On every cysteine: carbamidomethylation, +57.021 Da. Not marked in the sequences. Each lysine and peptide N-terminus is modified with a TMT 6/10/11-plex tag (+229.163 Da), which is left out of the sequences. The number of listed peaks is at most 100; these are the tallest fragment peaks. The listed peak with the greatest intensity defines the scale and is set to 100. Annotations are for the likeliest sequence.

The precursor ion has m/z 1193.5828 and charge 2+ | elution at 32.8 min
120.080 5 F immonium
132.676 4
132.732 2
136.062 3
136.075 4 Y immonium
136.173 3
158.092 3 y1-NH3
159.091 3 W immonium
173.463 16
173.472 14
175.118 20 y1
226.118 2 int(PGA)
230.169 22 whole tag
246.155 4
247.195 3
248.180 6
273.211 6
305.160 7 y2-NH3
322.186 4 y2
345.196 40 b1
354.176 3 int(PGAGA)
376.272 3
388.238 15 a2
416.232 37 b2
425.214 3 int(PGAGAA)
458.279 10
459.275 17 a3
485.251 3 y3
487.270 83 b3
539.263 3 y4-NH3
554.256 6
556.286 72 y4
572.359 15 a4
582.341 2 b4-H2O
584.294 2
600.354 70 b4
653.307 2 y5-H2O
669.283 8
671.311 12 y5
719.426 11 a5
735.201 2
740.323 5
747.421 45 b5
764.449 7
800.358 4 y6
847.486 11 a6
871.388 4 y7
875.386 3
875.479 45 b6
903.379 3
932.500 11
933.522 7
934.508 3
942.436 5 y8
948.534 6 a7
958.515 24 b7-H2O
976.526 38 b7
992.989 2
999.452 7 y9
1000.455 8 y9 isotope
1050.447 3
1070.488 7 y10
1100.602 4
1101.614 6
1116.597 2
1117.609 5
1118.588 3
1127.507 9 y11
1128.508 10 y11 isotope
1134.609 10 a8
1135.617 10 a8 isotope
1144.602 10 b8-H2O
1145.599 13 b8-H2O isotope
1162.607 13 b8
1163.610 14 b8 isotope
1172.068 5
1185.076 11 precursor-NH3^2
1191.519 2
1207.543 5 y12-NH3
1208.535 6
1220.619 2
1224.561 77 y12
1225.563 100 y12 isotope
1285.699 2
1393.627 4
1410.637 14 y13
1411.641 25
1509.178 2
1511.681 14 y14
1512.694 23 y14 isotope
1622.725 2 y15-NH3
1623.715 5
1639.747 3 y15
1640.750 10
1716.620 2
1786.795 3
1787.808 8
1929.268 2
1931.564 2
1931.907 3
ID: DAALFQTWPGAGAAEDAYFR
Chance of being right: 0.99
PTMs: only the fixed ones
Chemical formula: C107[13C]4H157N26[15N]O32
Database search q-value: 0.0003
Species: Chaetomium thermophilum
Residues the ladder does not order: none

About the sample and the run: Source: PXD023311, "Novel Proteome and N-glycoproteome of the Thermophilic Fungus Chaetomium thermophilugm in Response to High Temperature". The biological source of the sample is Thermochaetoides thermophila. Conditions of this sample: strain: CGMCC 3.17990; material: mycelium; medium: CCM medium; time: 3 days growth; temperature: 30, 50 and 55 °C mixed in one TMT set; fraction: 1. Digest: trypsin. The peptide ions were fragmented by HCD; the mass spectrometer was Q Exactive Plus.